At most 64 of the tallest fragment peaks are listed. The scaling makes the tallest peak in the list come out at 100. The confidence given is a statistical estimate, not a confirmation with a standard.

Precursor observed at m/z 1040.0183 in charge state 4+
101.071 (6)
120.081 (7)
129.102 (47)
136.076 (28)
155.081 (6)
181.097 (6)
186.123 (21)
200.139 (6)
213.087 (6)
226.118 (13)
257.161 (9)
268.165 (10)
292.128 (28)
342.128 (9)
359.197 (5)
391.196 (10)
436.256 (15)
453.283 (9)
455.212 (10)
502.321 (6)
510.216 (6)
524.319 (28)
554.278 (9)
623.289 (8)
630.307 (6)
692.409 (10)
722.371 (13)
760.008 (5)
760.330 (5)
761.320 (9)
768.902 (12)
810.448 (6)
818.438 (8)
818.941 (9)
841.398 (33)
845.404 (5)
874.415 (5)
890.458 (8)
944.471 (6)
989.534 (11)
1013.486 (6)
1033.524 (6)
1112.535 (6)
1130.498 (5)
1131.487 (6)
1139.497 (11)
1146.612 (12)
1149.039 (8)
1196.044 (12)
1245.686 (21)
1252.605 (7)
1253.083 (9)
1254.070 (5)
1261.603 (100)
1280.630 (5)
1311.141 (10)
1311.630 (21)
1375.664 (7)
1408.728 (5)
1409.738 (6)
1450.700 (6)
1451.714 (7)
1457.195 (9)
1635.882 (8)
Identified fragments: 502.321: y4; 1149.039: y21++; 1261.603: y23++ +PQ; 841.398: y23+++; 1311.141: y24++ +V; 874.415: y24+++; 257.161: b3 +AGK; 524.319: b6 +PGL; 692.409: b8 +PA; 1033.524: b11 +PDE; 1146.612: b12 +L; 1245.686: b13 +V; 1408.728: b14 +Y; 768.902: b15++ +Q; 1635.882: b16 +V; 818.438: b16++; 1252.605: y23-H2O++; 1253.083: y23-NH3++; 120.081: b3-H2O++; 101.071: a2; 155.081: PG internal; 186.123: GK internal; 213.087: PD internal; 226.118: PQ internal; 268.165: PGL internal; 292.128: YQ internal; 342.128: PDE internal; 391.196: VYQ internal; 436.256: PGLPA internal; 455.212: PDEL internal; 510.216: PAPDE internal; 554.278: PDELV internal; 136.076: Y immonium; 818.941: b16++ iso1; 1409.738: b14 iso1
Proposed sequence: AGKPGLPAPDELVYQVPQSTQEVSGAGRDGEC(+57.02)DVFKEIL (90%)
Formula: C181H286N48O62S; Precursor mass error: +0.4 ppm; Share of listed intensity explained: 66%; Backbone bonds with an ion: 11 of 38; Source protein: Discoidin, CUB and LCCL domain-containing protein 2 (DCBLD2, Q96PD2); Protein's organism: Homo sapiens; Order not shown by the fragments: A1-K3, P4-L6, P7-A8, P9-E11, P17-Q18, S19-F35, K36-L39

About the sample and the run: The sample under study is from Homo sapiens. Recorded for this sample: material: cell line; strain: OVCA433. Ions fragmented via HCD.